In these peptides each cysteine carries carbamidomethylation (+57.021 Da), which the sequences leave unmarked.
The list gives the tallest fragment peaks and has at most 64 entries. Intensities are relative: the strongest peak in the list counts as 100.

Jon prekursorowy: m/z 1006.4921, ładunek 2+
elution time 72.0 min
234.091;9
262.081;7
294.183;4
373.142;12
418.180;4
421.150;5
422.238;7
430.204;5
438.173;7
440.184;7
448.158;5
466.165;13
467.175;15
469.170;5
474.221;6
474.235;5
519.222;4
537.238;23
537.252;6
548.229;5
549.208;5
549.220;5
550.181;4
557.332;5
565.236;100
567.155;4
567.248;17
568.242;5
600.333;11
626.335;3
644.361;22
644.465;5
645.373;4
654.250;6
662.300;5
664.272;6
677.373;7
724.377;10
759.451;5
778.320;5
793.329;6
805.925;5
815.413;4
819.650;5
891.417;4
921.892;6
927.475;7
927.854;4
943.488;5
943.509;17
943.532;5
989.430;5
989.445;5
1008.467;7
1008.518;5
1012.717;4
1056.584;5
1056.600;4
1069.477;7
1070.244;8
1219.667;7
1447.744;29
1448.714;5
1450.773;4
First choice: CTGFVPMYIGEISPTALR, probability 0.90
PTMs: only the fixed ones
Elemental formula: C90H142N22O26S2
Monoisotopic mass: 2010.9907 Da
Error: -10.5 ppm
Backbone bonds with an ion: 9 of 17
Measured neutral mass: 2010.970 Da
Annotation:
234.091;9 <a2>
262.081;7 <b2>
294.183;4 <unassigned>
373.142;12 <unassigned>
418.180;4 <unassigned>
421.150;5 <unassigned>
422.238;7 <unassigned>
430.204;5 <unassigned>
438.173;7 <a4>
440.184;7 <unassigned>
448.158;5 <b4-H2O>
466.165;13 <b4>
467.175;15 <unassigned>
469.170;5 <unassigned>
474.221;6 <unassigned>
474.235;5 <unassigned>
519.222;4 <unassigned>
537.238;23 <unassigned>
537.252;6 <unassigned>
548.229;5 <unassigned>
549.208;5 <unassigned>
549.220;5 <unassigned>
550.181;4 <unassigned>
557.332;5 <y5>
565.236;100 <b5>
567.155;4 <unassigned>
567.248;17 <unassigned>
568.242;5 <unassigned>
600.333;11 <unassigned>
626.335;3 <unassigned>
644.361;22 <y6>
644.465;5 <unassigned>
645.373;4 <unassigned>
654.250;6 <unassigned>
662.300;5 <b6>
664.272;6 <unassigned>
677.373;7 <unassigned>
724.377;10 <y13²⁺>
759.451;5 <unassigned>
778.320;5 <unassigned>
793.329;6 <b7>
805.925;5 <unassigned>
815.413;4 <unassigned>
819.650;5 <unassigned>
891.417;4 <unassigned>
921.892;6 <unassigned>
927.475;7 <unassigned>
927.854;4 <unassigned>
943.488;5 <unassigned>
943.509;17 <unassigned>
943.532;5 <y9>
989.430;5 <unassigned>
989.445;5 <unassigned>
1008.467;7 <unassigned>
1008.518;5 <unassigned>
1012.717;4 <unassigned>
1056.584;5 <unassigned>
1056.600;4 <y10>
1069.477;7 <b9>
1070.244;8 <unassigned>
1219.667;7 <y11>
1447.744;29 <y13>
1448.714;5 <unassigned>
1450.773;4 <unassigned>

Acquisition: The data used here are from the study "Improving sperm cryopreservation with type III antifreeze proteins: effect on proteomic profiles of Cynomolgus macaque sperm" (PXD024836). Sample details: organism: Macaca fascicularis; material: sperm. Digestion was done with trypsin. Acquisition was done on timsTOF Pro.